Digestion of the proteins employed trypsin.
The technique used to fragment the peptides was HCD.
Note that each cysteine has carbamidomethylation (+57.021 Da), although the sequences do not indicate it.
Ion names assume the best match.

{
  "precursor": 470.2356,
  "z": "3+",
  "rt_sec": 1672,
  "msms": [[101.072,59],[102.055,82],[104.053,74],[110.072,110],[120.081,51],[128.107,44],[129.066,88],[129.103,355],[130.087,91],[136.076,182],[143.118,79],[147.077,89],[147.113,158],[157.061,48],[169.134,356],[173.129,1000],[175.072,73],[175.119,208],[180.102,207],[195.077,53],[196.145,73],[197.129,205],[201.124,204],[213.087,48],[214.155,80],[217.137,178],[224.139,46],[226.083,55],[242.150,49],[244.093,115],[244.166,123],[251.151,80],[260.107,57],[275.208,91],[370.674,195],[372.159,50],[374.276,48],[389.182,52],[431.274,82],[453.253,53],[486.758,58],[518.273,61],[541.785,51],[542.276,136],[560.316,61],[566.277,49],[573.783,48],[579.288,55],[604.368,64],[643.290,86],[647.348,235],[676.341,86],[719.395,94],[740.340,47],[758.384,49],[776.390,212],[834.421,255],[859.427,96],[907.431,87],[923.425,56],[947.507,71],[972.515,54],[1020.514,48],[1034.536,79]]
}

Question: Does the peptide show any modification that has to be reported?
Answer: Yep: oxidation on M2.

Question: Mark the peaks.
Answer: 175.119 = y1, 431.274 = y3, 560.316 = y4, 647.348 = y5, 776.390 = y6, 907.431 = y7, 1020.514 = y8, 389.182 = b3, 758.384 = y6-H2O, 566.277 = y9-NH3(2+), 197.129 = b2-CH4SO, 372.159 = b3-NH3, 101.072 = imm(Q), 102.055 = imm(E), 104.053 = imm(M)

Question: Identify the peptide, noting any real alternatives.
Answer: LM[+15.9949]QLMESEQKR
Probability correct: 95%

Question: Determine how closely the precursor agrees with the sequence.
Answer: Computed m/z 470.2356, giving 0.0 ppm error.

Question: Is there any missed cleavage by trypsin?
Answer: The peptide has 1, after K10.

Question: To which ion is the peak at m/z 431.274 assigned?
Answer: For m/z 431.274, the assignment is y3: the last 3 residues (QKR), charge 1+.